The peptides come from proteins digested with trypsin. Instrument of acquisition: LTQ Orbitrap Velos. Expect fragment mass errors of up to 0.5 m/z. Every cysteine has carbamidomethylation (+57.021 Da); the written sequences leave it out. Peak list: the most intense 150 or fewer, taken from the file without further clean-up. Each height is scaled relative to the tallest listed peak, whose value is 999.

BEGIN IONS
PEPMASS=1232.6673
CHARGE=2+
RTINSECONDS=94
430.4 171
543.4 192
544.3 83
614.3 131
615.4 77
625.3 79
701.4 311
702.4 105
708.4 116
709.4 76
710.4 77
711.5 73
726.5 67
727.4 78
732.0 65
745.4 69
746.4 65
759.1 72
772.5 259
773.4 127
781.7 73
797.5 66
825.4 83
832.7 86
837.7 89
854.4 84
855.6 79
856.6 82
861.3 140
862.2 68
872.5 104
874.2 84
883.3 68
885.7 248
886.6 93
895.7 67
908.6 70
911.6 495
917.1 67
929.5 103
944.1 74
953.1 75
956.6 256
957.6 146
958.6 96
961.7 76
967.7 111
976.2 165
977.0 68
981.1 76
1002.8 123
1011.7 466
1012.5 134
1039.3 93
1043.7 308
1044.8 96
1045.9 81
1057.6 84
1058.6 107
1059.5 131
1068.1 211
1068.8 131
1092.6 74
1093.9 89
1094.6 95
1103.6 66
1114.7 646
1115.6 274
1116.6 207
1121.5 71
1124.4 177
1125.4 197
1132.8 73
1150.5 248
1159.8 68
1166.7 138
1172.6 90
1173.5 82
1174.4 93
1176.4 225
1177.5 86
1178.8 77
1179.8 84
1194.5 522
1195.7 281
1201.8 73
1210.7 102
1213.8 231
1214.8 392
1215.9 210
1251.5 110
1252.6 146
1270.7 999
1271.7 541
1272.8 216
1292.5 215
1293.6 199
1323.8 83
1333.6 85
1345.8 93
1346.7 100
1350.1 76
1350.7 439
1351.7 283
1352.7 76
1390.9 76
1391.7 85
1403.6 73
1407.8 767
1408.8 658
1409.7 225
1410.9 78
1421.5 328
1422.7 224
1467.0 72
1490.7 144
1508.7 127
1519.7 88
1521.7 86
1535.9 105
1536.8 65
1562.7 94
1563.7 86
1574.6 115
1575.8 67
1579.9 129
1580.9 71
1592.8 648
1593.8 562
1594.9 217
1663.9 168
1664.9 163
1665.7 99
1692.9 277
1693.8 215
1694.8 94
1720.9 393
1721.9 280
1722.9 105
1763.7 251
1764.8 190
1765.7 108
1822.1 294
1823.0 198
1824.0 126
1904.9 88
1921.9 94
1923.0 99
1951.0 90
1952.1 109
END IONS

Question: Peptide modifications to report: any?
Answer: Nope.

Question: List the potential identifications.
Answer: SEIIAETGAGQHGVASALASALLGLK
Confidence: near certain

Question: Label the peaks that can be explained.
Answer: 430.4 y4; 543.4 y5; 544.3 y5 13C; 614.3 y6; 625.3 b6-H2O; 701.4 y7; 702.4 y7 13C; 726.5 b7-H2O; 772.5 y8; 832.7 y18^2; 854.4 b9-H2O; 872.5 b9; 885.7 y9; 886.6 y9 13C; 911.6 y20^2; 929.5 b10; 956.6 y10; 957.6 y10 13C; 976.2 y21^2; 1011.7 y22^2; 1043.7 y11; 1044.8 y11 13C; 1057.6 b11; 1068.1 y23^2; 1114.7 y12; 1115.6 y12 13C; 1194.5 b12; 1195.7 b12 13C; 1213.8 y13; 1251.5 b13; 1270.7 y14; 1271.7 y14 13C; 1333.6 b14-NH3; 1350.7 b14; 1351.7 b14 13C; 1390.9 y15-NH3; 1403.6 b15-H2O; 1407.8 y15; 1408.8 y15 13C; 1421.5 b15; 1490.7 b16-H2O; 1508.7 b16; 1535.9 y16; 1536.8 y16 13C; 1562.7 b17-NH3; 1563.7 b17-NH3 13C; 1579.9 b17; 1580.9 b17 13C; 1592.8 y17; 1593.8 y17 13C; 1663.9 y18; 1664.9 y18 13C; 1692.9 b18; 1693.8 b18 13C; 1720.9 y19; 1721.9 y19 13C; 1763.7 b19; 1764.8 b19 13C; 1822.1 y20; 1823.0 y20 13C; 1904.9 b21-NH3; 1921.9 b21; 1923.0 b21 13C; 1951.0 y21; 1952.1 y21 13C

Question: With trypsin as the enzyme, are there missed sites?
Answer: No.

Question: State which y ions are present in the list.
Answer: y4, y5, y6, y7, y8, y9, y10, y11, y12, y13, y14, y15, y16, y17, y18, y19, y20, y21, y22 and y23.

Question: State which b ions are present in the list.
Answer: b9, b10, b11, b12, b13, b14, b15, b16, b17, b18, b19 and b21.